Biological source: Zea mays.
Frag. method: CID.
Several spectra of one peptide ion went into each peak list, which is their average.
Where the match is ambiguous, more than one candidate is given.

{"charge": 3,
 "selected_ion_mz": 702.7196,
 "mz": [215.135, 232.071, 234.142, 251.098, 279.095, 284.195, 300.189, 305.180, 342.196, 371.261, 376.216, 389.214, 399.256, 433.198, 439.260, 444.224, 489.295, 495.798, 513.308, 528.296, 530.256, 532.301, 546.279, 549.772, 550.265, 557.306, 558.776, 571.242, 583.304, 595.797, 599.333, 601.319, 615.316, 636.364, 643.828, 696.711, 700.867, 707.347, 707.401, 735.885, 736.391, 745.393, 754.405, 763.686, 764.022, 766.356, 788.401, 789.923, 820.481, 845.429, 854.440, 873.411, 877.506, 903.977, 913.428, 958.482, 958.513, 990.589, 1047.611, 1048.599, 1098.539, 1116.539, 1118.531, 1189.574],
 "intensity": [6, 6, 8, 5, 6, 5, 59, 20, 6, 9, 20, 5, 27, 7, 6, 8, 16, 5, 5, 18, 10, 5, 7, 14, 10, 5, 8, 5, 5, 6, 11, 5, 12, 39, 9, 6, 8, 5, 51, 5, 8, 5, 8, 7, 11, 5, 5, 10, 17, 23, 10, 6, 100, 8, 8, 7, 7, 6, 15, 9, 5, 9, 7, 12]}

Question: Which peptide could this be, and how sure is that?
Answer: SVLVEATSGNTGIGLAFIAASK (99%)

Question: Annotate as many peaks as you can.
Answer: y2 (234.14), internal IGL (284.20), b3 (300.19), y3 (305.18), internal LVE (342.20), a4 (371.26), y4 (376.22), internal GLAF (389.21), b4 (399.26), y9(2+) (439.26), y5 (489.30), y10(2+) (495.80), b5 (528.30), b6 (599.33), y6 (636.36), precursor-H2O(3+) (696.71), y7 (707.40), y16-H2O(2+) (745.39), y16(2+) (754.41), y17(2+) (789.92), y8 (820.48), y18-H2O(2+) (845.43), y18(2+) (854.44), y9 (877.51), y19(2+) (903.98), b10 (958.48), y10 (990.59), y11 (1047.61), y11+i (1048.60), b12-H2O (1098.54), b12 (1116.54)

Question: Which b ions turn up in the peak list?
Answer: b3, b4, b5, b6, b10 and b12.

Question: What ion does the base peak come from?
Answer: m/z 877.506 = y9; the last 9 residues (GLAFIAASK), charge 1+.

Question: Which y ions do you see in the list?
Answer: y2, y3, y4, y5, y6, y7, y8, y9, y10, y11, y16, y17, y18 and y19.